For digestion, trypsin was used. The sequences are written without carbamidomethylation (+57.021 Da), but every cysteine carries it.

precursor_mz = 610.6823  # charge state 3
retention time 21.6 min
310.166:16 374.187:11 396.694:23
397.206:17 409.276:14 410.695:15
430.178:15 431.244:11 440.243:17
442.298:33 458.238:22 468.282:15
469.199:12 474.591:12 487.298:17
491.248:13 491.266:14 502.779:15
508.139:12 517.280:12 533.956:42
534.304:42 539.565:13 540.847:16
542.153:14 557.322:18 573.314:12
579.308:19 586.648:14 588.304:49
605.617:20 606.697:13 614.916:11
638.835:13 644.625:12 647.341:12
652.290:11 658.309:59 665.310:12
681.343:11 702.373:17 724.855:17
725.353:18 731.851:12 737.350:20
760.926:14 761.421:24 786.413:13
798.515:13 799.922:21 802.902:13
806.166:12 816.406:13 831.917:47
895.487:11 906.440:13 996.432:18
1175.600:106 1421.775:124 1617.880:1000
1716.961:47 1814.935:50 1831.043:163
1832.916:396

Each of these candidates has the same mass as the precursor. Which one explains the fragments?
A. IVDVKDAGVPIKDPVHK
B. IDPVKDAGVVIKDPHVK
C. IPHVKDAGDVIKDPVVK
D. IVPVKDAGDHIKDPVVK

Candidate D.

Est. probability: 99%
Peaks accounted for:
mz,ion
409.276,b4
442.298,y4
468.282,y8++
517.280,y9-NH3++
557.322,y5
573.314,b11++
638.835,y12-NH3++
647.341,y12++
702.373,y13-H2O++
760.926,y14++
761.421,y14++ 13C
798.515,y7
895.487,b9
1421.775,y13
1617.880,y15
1716.961,y16